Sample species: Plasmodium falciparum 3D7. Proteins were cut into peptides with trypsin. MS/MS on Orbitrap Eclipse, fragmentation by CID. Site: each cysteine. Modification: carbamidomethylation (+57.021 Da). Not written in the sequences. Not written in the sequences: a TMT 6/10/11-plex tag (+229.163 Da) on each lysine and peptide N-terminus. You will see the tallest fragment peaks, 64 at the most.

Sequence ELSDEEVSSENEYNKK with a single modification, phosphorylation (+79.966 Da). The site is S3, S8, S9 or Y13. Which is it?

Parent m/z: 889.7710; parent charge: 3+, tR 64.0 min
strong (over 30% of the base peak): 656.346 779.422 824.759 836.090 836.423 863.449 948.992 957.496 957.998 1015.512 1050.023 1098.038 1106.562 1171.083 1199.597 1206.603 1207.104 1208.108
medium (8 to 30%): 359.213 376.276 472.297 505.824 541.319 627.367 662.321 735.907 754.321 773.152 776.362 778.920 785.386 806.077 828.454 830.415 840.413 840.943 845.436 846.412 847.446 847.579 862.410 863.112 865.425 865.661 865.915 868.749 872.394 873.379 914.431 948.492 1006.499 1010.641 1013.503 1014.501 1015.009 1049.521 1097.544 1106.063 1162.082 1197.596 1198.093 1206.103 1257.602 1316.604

Site = S3; peptide = ELS[Phospho]DEEVSSENEYNKK. y9^2 at 778.920, y12^2 at 957.496 and y13^2 at 1015.009 can be matched with the modification on S3, but not with it on S8. Take y9^2 at 778.920, y12^2 at 957.496 and y13^2 at 1015.009: this evidence fits S3 and not S9. The observation of y6^2 at 627.367, y9^2 at 778.920 and y12^2 at 957.496 is consistent with S3 and inconsistent with Y13.

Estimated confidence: 99%
Matched peaks:
m/z 376.276: y1
m/z 847.579: y3
m/z 1010.641: y4
m/z 505.824: y4^2
m/z 627.367: y6^2
m/z 778.920: y9^2
m/z 828.454: y10^2
m/z 957.496: y12^2
m/z 1015.009: y13^2
m/z 359.213: b1
m/z 472.297: b2
m/z 754.321: b4
m/z 948.492: y12-18^2
m/z 948.992: y12-17^2
m/z 1006.499: y13-17^2
m/z 1049.521: y14-98^2
m/z 1106.063: y15-98^2
m/z 541.319: b3-98
m/z 656.346: b4-98
m/z 785.386: b5-98
m/z 914.431: b6-98
m/z 1013.503: b7-98
m/z 1316.604: b10-98
m/z 779.422: y9^2+i
m/z 957.998: y12^2+i
m/z 1014.501: b7-98+i
m/z 1015.512: y13^2+i
m/z 1050.023: y14-98^2+i